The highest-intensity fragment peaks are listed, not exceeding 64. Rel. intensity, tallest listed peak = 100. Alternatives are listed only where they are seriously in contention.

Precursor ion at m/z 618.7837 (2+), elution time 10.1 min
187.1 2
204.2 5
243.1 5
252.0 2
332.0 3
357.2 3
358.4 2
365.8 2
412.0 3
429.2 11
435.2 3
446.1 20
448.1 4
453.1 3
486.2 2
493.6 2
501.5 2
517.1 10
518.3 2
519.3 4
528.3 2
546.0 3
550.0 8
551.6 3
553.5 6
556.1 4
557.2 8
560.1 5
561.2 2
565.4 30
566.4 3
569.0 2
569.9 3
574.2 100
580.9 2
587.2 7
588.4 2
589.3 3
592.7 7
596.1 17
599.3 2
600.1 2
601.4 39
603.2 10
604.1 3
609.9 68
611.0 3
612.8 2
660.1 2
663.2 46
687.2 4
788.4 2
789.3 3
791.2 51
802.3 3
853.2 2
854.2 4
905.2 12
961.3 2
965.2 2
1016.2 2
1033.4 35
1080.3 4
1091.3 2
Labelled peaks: 204.2 is y2+, 332.0 is y3+, 429.2 is y4-NH3+, 435.2 is b3+, 446.1 is y4+, 517.1 is b8++, 550.0 is b4+, 556.1 is y5-H2O+, 557.2 is y5-NH3+, 574.2 is y5+, 609.9 is precursor-H2O++, 663.2 is b5+, 687.2 is y6+, 791.2 is b6+, 802.3 is y7+, 905.2 is b7+, 965.2 is y8+, 1033.4 is b8+, 1080.3 is y9+
Candidate: RDYDIQNQNA - very high
PTMs: none; Formula: C50H77N17O20; Monoisotopic mass: 1235.5531 Da; Measured neutral mass: 1235.553 Da; Stretches of unproven order: N9-A10

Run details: Proteolytic enzyme: trypsin. The instrument in this experiment was Orbitrap Fusion Lumos; ions were fragmented by CID. Fragment masses are of low resolution, good to about 0.5 m/z.